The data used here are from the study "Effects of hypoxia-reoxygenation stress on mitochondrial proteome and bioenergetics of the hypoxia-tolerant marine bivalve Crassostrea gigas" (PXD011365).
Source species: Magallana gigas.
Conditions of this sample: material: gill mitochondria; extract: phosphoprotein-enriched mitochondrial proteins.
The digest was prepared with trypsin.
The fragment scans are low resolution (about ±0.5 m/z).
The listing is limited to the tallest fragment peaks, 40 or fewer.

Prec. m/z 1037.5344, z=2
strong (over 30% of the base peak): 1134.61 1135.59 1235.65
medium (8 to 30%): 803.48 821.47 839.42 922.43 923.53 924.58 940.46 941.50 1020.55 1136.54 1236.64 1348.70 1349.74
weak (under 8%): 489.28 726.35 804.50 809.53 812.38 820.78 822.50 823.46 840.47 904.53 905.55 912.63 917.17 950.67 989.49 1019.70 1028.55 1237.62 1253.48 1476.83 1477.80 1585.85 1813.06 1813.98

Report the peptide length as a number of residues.
Residues: 18.

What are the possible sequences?
- SYIAYQLTPSFSNIQVSR | 0.99

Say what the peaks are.
489.28 y4, 726.35 b6, 803.48 y7, 804.50 y7+i, 821.47 b7-H2O, 839.42 b7, 840.47 b7+i, 922.43 b8-H2O, 940.46 b8, 941.50 b8+i, 950.67 y8, 1020.55 b9-NH3 or y9-NH3, 1028.55 precursor-H2O²⁺, 1134.61 y10, 1135.59 y10+i, 1235.65 y11, 1236.64 y11+i, 1348.70 y12, 1349.74 y12+i, 1476.83 y13, 1477.80 y13+i, 1585.85 b14, 1813.06 b16, 1813.98 b16+i

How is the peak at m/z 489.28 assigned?
At m/z 489.28: y4, corresponding to the last 4 residues (QVSR), charge 1+.